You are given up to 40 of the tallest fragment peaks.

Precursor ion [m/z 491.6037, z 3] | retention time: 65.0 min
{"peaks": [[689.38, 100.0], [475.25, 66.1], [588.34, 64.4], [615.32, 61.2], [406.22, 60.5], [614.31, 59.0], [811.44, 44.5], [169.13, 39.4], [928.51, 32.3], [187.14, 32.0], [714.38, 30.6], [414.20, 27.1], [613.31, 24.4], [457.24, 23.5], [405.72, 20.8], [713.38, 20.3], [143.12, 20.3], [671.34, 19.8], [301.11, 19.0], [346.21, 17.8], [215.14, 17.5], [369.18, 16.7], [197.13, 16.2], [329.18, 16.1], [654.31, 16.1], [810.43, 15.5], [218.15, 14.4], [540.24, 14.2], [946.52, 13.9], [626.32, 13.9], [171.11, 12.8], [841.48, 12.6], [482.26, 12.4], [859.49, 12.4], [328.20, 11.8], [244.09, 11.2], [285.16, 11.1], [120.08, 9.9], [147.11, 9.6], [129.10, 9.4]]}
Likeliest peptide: LGNEISGLTLEQAK
ID confidence: 99%
Close rivals: none in contention
Chemical formula: C63H109N17O23; Calculated monoisotopic mass: 1471.7882 Da; Precursor mass error: +0.7 ppm; Backbone bonds with an ion: 12 of 13; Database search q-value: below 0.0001; Source protein: 60S ribosomal protein L12 (KIW84_011434, A0A9D5BEX2); Protein positions: 97-110; Observed mass: 1471.789 Da
Explained peaks: y1-H2O at 129.10, a2 at 143.12, y1 at 147.11, b2 at 171.11, int(LT-CO) at 187.14, int(LT-H2O) at 197.13, int(LT) at 215.14, y2 at 218.15, int(NE) at 244.09, b3 at 285.16, int(GNE) at 301.11, y3-H2O at 328.20, y3-NH3 at 329.18, y3 at 346.21, b4 at 414.20, y4-H2O at 457.24, y4 at 475.25, y5 at 588.34, b6 at 614.31, b7-NH3 at 654.31, b7 at 671.34, y6 at 689.38, y8-H2O at 841.48, y8 at 859.49, y9-H2O at 928.51, y9 at 946.52

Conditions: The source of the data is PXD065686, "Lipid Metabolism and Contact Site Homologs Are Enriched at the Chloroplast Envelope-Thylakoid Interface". The sample originates from Lathyrus oleraceus. Conditions of this sample: material: chloroplast membrane fraction; extract: sucrose gradient membrane fraction, in-gel tryptic digest. Proteins were cut into peptides with trypsin. MS/MS acquired on Orbitrap Eclipse.